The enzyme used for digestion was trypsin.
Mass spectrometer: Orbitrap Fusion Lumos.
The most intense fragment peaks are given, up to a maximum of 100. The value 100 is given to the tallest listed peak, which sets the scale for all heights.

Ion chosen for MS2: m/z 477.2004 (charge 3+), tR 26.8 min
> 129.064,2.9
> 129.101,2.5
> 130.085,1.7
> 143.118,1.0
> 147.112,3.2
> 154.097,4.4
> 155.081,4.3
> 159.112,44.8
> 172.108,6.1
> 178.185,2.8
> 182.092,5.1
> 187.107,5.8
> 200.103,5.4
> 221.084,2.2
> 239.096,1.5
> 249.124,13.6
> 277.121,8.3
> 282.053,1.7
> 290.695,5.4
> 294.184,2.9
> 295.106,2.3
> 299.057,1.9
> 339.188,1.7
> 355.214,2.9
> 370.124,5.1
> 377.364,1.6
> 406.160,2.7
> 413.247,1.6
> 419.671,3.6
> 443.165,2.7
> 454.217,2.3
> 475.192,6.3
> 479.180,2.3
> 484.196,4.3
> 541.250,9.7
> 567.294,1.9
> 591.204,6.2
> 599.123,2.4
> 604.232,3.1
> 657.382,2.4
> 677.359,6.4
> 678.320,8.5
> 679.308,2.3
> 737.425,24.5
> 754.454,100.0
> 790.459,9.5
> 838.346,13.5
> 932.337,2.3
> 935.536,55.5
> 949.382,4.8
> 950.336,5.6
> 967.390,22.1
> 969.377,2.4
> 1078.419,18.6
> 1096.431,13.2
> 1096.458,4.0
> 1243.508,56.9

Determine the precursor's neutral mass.
1428.579 Da = 3 × (m/z − 1.00728).

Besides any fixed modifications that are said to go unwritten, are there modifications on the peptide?
Yes, this peptide has carbamidomethylation on C6 and carbamidomethylation on C9.

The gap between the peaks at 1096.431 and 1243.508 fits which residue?
The gap comes to 147.077. The residue that fits is phenylalanine (F), residue mass 147.068.

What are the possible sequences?
SVFEEC[Carbamidomethyl]HSC[Carbamidomethyl]FK, 99%

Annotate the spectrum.
1243.508 = y9, 159.112 = a2, 967.390 = y7, 1078.419 = y8-H2O, 838.346 = y6, 1096.431 = y8, 541.250 = y4, 678.320 = y5, 277.121 = int. FE, 475.192 = y7-H2O++, 187.107 = b2, 949.382 = y7-H2O, 484.196 = y7++, 419.671 = y6++, 147.112 = y1, 294.184 = y2, 454.217 = y3, 130.085 = y1-NH3